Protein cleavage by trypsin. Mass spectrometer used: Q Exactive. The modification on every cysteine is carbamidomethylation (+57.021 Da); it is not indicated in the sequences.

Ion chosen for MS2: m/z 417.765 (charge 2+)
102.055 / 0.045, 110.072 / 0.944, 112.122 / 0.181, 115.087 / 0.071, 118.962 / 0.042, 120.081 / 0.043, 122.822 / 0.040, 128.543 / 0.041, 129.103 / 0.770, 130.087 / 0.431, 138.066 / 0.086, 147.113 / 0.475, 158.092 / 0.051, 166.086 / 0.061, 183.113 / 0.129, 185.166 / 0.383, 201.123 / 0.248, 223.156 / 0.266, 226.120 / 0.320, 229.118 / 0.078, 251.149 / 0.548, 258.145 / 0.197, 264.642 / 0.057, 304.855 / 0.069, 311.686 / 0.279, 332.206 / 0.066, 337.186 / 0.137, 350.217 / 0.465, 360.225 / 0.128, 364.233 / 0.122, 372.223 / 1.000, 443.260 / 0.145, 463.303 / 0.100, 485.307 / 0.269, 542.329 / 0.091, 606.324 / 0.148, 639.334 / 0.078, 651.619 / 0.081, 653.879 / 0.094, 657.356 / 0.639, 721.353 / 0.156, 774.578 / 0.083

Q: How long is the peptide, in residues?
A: 7 residues in total.

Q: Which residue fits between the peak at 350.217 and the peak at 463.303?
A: The gap amounts to 113.086; the matching residue is leucine or isoleucine (L/I) at residue mass 113.084.

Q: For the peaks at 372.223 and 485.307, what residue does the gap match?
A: A residue mass of 113.084, that of leucine or isoleucine (L/I), matches the observed gap of 113.084.

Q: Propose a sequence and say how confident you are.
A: VLHIPQK
Est. probability: 0.90

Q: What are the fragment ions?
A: 110.072 is immonium H, 129.103 is y1-H2O, 130.087 is y1-NH3, 147.113 is y1, 185.166 is a2, 223.156 is internal LH-CO, 226.120 is internal PQ, 251.149 is internal LH, 258.145 is y2-NH3, 311.686 is y5^2, 332.206 is b3-H2O, 350.217 is b3, 364.233 is internal LHI, 372.223 is y3, 463.303 is b4, 485.307 is y4

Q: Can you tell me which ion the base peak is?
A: The ion observed at m/z 372.223 is y3. It represents the last 3 residues (PQK), charge 1+.

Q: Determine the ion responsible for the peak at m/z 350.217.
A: Ion: b3. m/z: 350.217. Corresponds to the first 3 residues (VLH), charge 1+.

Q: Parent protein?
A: Zn-dependent protease (TPE_1903, S5ZP27, Treponema pedis), residues 209 to 215.